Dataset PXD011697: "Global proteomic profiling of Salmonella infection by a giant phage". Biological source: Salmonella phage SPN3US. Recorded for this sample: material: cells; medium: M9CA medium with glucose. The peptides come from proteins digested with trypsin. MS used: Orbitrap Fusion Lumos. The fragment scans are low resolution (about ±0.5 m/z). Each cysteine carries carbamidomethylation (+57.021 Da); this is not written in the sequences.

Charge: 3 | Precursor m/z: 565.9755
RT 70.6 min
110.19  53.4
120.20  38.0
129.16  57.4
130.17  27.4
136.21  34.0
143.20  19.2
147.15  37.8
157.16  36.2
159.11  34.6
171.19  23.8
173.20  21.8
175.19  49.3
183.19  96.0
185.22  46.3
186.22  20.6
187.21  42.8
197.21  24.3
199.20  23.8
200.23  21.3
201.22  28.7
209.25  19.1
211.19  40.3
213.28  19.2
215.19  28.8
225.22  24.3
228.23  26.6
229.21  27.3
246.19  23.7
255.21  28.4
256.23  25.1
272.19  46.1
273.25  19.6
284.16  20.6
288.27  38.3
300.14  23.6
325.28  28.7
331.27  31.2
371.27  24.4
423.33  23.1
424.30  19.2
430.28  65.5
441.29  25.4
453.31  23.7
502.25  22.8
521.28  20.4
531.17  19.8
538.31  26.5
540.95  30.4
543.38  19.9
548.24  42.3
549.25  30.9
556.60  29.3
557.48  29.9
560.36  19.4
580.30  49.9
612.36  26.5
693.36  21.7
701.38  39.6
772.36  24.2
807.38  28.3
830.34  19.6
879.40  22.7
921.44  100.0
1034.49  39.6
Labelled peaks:
  147.15 y(1)
  430.28 y(4)
  543.38 y(5)
  701.38 y(7)
  772.36 y(8)
  300.14 b(2)
  371.27 b(3)
  129.16 y(1)-H2O
  272.19 a(2)
  560.36 precursor-H2O 3+
  159.11 imm W
Best match: WLAINPGTAAGTLPGEK, probable, 90%
Modifications: none
Calculated mass: 1694.8992 Da
Mass error: +3.2 ppm
Matched intensity: 19%
Measured neutral mass: 1694.905 Da
Residues whose order the peaks leave open: W1-L2, I4-A9, G11-T12, P14-E16